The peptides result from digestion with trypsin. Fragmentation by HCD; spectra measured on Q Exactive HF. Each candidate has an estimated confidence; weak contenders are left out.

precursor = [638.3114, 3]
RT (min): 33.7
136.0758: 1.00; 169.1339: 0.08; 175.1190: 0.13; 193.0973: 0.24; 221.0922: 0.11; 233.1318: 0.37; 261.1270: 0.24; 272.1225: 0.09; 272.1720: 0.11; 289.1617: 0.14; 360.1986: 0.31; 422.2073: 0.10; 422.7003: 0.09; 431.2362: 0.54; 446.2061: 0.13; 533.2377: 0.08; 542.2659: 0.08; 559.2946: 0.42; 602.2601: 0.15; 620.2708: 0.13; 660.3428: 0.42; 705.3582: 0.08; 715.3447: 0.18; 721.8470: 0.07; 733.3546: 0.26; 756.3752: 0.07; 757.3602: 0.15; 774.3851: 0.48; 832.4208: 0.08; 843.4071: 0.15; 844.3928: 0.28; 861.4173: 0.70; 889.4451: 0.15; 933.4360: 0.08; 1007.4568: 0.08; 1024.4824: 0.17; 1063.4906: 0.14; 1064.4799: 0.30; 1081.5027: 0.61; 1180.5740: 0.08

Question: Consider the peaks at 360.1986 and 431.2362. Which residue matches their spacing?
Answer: Observed 71.0376, residue mass 71.0371, matched to alanine (A).

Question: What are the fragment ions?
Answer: imm Y 136.08 | y(1) 175.12 | internal GY-CO 193.10 | internal GY 221.09 | a(2) 233.13 | b(2) 261.13 | y(2) 289.16 | y(3) 360.20 | y(8)-H2O^2 422.21 | y(8)-NH3^2 422.70 | y(4) 431.24 | b(4) 446.21 | b(5) 533.24 | y(5)-NH3 542.27 | y(5) 559.29 | b(6)-H2O 602.26 | b(6) 620.27 | y(6) 660.34 | a(7) 705.36 | b(7)-H2O 715.34 | b(7) 733.35 | y(7)-H2O 756.38 | y(7)-NH3 757.36 | y(7) 774.39 | b(8) 832.42 | y(8)-H2O 843.41 | y(8)-NH3 844.39 | y(8) 861.42 | b(9) 889.45 | y(9)-NH3 1007.46 | y(9) 1024.48 | y(10)-H2O 1063.49 | y(10)-NH3 1064.48 | y(10) 1081.50 | y(11) 1180.57

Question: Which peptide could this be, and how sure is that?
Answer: M[Oxidation]LGQSSLVGYSNTQAANR
Match probability: 99%

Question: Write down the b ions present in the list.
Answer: b2, b4, b5, b6, b7, b8 and b9.

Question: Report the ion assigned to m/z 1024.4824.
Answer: At m/z 1024.4824: y(9), corresponding to the last 9 residues (YSNTQAANR), charge 1+.

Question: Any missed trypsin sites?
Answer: Zero missed sites.

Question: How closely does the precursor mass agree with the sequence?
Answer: The calculated m/z comes out at 638.3109, for an error of +0.8 ppm.